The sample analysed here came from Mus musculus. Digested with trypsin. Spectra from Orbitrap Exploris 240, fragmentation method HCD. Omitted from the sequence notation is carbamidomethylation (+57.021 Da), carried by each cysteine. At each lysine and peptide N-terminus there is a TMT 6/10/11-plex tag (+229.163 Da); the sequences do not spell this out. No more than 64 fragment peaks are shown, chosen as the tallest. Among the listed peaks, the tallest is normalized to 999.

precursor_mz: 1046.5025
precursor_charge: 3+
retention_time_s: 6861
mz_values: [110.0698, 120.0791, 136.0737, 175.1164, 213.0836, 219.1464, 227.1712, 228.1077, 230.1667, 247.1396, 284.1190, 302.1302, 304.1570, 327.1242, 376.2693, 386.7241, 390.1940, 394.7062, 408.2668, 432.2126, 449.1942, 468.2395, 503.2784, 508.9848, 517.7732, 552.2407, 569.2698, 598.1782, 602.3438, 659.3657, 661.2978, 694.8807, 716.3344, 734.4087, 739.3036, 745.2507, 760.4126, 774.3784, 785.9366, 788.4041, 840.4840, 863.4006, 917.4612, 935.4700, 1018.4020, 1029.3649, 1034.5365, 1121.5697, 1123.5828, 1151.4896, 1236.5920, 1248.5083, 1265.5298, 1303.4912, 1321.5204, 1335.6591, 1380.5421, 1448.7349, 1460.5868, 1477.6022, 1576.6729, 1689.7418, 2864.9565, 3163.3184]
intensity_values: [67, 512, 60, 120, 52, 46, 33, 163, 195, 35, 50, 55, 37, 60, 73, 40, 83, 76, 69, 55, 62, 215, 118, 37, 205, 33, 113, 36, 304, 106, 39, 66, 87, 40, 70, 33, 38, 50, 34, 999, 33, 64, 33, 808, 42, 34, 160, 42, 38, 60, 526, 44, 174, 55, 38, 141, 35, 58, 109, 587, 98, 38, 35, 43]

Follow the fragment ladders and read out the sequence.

Precursor: m/z 1046.5025; charge: 3+; neutral mass: 3136.486 Da.

Starting from water plus a proton (19.018), the y series reads from the C-terminus:
y1 175.1164: +156.0986 = R
y2 304.1570: +129.0406 = E
y3 432.2126: +128.0556 = Q
y4 569.2698: +137.0572 = H
y5 716.3344: +147.0646 = F
y6 863.4006: +147.0662 = F
y8 1151.4896: +288.0890 = possibly C(+57.02) + Q (order not shown)
y9 1265.5298: +114.0402 = N
y10 1380.5421: +115.0123 = D
y11 1477.6022: +97.0601 = P
y12 1576.6729: +99.0707 = V
y13 1689.7418: +113.0689 = L/I
Gap from the last y ion to MH+: 1447.75 = an unread stretch

b ladder, starting at 1.007 for a proton, read from the N-terminus:
b1 390.1940: +389.1867 = C(+57.02) with the terminal +229.16
b2 503.2784: +113.0844 = L/I
b3 602.3438: +99.0654 = V
b4 659.3657: +57.0219 = G
b5 788.4041: +129.0384 = E
b6 935.4700: +147.0659 = F
b7 1034.5365: +99.0665 = V
b8 1121.5697: +87.0332 = S
b9 1236.5920: +115.0223 = D
b10 1335.6591: +99.0671 = V
b11 1448.7349: +113.0758 = L/I

What the steps support is CLVGEFVSDVLLVPDN{288.0890}FFHQER; they leave the rest open. Read L as L or I.

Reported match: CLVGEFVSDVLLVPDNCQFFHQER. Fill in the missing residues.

288.0890 = C[+57.0215]Q (calculated 288.089)
Its calculated mass is 3136.531 Da, and the precursor gives 3136.486.

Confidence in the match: 99%
Peak labels: y1 at 175.1164; y2 at 304.1570; y3 at 432.2126; y4 at 569.2698; y5 at 716.3344; y6 at 863.4006; y8 at 1151.4896; y9 at 1265.5298; y10 at 1380.5421; y11 at 1477.6022; y11^2 at 739.3036; y12 at 1576.6729; y13 at 1689.7418; b1 at 390.1940; b2 at 503.2784; b3 at 602.3438; b4 at 659.3657; b5 at 788.4041; b6 at 935.4700; b7 at 1034.5365; b8 at 1121.5697; b9 at 1236.5920; b10 at 1335.6591; b11 at 1448.7349; y4-NH3 at 552.2407; y9-NH3 at 1248.5083; y11-NH3 at 1460.5868; b6-H2O at 917.4612; a5 at 760.4126; int. PD at 213.0836; int. FV-CO at 219.1464; int. LL at 227.1712; int. FV at 247.1396; int. VSD-H2O at 284.1190; int. VSD at 302.1302; int. PDN at 327.1242; int. FVSD at 449.1942; H immonium at 110.0698; F immonium at 120.0791; intact tag at 230.1667